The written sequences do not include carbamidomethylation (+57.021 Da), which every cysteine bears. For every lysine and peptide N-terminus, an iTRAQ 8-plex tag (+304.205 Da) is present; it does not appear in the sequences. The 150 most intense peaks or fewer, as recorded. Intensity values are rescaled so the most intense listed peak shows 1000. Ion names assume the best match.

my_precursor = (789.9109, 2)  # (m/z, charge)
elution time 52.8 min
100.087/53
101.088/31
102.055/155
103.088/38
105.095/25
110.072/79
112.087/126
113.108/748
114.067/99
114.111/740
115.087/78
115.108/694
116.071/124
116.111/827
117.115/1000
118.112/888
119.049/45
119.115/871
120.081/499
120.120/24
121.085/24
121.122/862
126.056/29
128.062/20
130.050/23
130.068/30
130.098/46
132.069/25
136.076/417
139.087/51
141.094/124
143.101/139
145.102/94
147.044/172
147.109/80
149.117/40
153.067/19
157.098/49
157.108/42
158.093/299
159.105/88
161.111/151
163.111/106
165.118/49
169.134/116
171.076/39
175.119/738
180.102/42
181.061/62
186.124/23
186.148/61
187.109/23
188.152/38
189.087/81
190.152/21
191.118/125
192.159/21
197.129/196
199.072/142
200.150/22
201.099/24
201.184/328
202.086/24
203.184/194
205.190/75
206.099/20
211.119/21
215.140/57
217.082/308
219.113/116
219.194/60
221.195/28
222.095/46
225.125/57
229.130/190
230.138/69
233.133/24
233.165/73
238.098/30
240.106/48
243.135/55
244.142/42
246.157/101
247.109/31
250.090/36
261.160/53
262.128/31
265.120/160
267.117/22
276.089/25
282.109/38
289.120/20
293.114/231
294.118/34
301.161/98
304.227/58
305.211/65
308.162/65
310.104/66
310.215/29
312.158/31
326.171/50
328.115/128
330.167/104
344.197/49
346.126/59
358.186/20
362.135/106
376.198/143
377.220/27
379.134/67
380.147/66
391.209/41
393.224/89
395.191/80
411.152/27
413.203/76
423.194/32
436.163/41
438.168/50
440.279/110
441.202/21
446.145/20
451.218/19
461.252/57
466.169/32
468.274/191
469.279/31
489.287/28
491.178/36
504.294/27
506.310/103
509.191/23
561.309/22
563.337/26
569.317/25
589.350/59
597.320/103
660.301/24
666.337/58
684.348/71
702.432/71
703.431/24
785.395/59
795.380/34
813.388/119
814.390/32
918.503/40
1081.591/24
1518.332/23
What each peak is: 102.055 = E immonium; 112.087 = R-NH3 immonium; 113.108 = reporter ion; 114.111 = reporter ion; 115.108 = reporter ion; 116.111 = reporter ion; 117.115 = reporter ion; 118.112 = reporter ion; 119.115 = reporter ion; 120.120 = reporter ion; 121.122 = reporter ion; 136.076 = Y immonium; 157.108 = y1-H2O; 158.093 = y1-NH3; 175.119 = y1; 229.130 = y2-NH3; 246.157 = y2; 305.211 = whole tag; 312.158 = internal SEL-H2O; 328.115 = internal ESE-H2O; 330.167 = internal SEL; 346.126 = internal ESE; 376.198 = y3-NH3; 393.224 = y3; 440.279 = a1; 468.274 = b1; 469.279 = b1 isotope; 489.287 = y4-NH3; 506.310 = y4; 569.317 = a2; 589.350 = y5-CH4SO; 597.320 = b2; 666.337 = b3-H2O; 684.348 = b3; 702.432 = y6-CH4SO; 703.431 = y6-CH4SO isotope; 785.395 = a4; 795.380 = b4-H2O; 813.388 = b4; 814.390 = b4 isotope; 918.503 = y8-CH4SO
Likeliest peptide: YESELM(+15.99)IFAR (confidence 99%)
Molecular formula: C64[13C]7H111N16[15N]O21S
Matched intensity: 59%
Neutral mass: 1577.807 Da
Residues the ladder does not order: L5-M6

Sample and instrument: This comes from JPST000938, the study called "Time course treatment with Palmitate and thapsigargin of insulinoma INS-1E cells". The analysed material came from Rattus rattus. Sample conditions: material: INS-1E insulinoma cells; strain: INS-1E. The digestion used trypsin. Setup: LTQ Orbitrap Velos, HCD.